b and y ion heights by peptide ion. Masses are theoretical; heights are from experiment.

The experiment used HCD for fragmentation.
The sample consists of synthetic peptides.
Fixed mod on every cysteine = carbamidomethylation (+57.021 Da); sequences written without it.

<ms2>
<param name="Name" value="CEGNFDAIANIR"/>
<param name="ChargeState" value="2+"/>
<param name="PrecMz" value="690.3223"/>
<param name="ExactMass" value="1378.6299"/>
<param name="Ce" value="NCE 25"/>
<masses>175.12 288.20 290.08 347.10 402.25 461.14 473.28 586.37 608.21 657.40 723.24 772.43 794.28 907.36 919.50 1033.54 1090.56 1205.53 1219.61</masses>
<heights>12 12 58 20 22 26 71 35 17 42 11 87 6 9 59 25 100 3 6</heights>
<annotation>"y1" "y2" "b2" "b3" "y3" "b4" "y4" "y5" "b5" "y6" "b6" "y7" "b7" "b8" "y8" "y9" "y10" "b11" "y11"</annotation>
</ms2>

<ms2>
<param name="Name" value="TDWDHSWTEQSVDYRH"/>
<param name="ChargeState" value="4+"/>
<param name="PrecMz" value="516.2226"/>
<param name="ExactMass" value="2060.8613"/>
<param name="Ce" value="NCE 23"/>
<masses>156.08 217.08 238.12 295.64 312.18 328.13 345.17 371.64 378.84 388.69 403.16 452.72 464.68 475.24 515.21 517.24 553.91 567.76 579.73 590.27 615.94 643.76 654.28 660.80 687.27 689.34 704.32 772.85 776.37 830.36 904.43 928.36 1158.45</masses>
<heights>13 37 11 4 2 2 5 2 2 6 1 7 2 9 2 6 12 12 5 34 100 4 40 3 5 8 4 1 8 2 2 2 1</heights>
<annotation>"y1" "b2" "y3 2+" "y4 2+" "y2" "b5 2+" "y5 2+" "b6 2+" "y9 3+" "y6 2+" "b3" "y7 2+" "b7 2+" "y3" "b8 2+" "y8 2+" "y13 3+" "y9 2+" "b9 2+" "y4" "y14 3+" "b10 2+" "y15 3+" "y10 2+" "b11 2+" "y5" "y11 2+" "y12 2+" "y6" "y13 2+" "y7" "b7" "b9"</annotation>
</ms2>

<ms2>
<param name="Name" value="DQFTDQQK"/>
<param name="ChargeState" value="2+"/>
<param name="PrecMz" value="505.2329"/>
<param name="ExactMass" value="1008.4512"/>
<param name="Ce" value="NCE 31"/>
<masses>147.11 244.09 275.17 391.16 403.23 492.21 518.26 619.30 766.37</masses>
<heights>9 74 10 4 10 8 23 59 100</heights>
<annotation>"y1" "b2" "y2" "b3" "y3" "b4" "y4" "y5" "y6"</annotation>
</ms2>